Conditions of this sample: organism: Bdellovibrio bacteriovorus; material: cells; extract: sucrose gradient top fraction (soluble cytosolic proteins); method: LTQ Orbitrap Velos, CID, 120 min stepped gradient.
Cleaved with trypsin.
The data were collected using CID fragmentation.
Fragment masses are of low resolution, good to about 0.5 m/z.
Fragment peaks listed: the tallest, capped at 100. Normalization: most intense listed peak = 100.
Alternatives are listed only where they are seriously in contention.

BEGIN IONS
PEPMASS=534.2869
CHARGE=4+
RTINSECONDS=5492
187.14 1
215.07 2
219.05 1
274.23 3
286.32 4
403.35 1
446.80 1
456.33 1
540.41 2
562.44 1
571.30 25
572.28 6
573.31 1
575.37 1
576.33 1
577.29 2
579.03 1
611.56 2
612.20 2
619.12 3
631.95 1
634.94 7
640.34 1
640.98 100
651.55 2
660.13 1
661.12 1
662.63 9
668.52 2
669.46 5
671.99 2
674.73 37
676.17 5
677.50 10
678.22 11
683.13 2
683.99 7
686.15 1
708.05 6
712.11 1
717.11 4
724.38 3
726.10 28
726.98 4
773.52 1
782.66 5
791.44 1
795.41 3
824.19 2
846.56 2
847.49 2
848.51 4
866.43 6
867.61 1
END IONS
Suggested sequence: LTSVDEHGDRLNIIPAEVR
Posterior probability: 0.99
Modifications: none | Calculated mass: 2133.1178 Da | Mass error: +0.3 ppm | Explained intensity: 61% | Backbone bonds with an ion: 6 of 18 | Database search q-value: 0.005 | Source protein: Cytochrome c oxidase accessory protein CcoG (B9G79_06240, A0A1Z3N6T7) | Protein positions: 9-27 | Residues the ladder does not order: S3-N12, P15-A16, E17-R19
Ion assignments: y_5^2+ 286.32; y_5 571.30; y_5 13C 572.28; y_17^3+ 640.98; b_12^2+ 669.46; y_18^3+ 674.73; b_13^2+ 726.10; b_16^2+ 866.43